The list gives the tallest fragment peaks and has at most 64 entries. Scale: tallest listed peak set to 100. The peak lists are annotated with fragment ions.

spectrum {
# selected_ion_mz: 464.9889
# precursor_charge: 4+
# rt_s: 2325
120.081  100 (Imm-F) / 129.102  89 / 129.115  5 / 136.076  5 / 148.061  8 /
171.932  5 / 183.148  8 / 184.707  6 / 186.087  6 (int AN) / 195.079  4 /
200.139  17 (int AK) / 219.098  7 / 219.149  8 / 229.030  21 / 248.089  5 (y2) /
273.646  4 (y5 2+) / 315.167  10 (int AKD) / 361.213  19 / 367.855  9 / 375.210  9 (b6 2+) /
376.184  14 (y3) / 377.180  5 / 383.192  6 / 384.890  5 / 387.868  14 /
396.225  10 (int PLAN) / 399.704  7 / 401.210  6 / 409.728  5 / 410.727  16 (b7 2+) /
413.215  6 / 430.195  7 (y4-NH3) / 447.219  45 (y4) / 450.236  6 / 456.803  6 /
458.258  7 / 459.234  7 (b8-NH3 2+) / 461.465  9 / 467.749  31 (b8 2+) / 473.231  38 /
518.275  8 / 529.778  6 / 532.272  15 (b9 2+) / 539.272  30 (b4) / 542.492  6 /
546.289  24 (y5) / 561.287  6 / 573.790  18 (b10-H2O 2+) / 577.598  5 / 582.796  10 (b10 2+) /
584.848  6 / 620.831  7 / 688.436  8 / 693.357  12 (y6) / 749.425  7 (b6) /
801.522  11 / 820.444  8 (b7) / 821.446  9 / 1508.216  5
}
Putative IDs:
* KC(+57.02)LHPLANETFVAKDN - very high, 99%
Modified residues: carbamidomethylation on C2
Precursor mass error: +0.8 ppm
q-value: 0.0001
Protein match: Four and a half LIM domains protein 1 (FHL1, Q13642)
Position in protein: 70-85
Organism: Homo sapiens
Measured neutral mass: 1855.926 Da
Order not fixed by the main ion series: K1-H4, P5-L6, D15-N16

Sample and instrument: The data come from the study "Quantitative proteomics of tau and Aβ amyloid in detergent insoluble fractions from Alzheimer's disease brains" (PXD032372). Sample organism: Homo sapiens. Conditions of this sample: material: frontal cortex; clinical group: Alzheimer's disease. Proteins were subjected to digestion with Lys-N. Instrument used: Orbitrap Eclipse. Fragmentation used: HCD.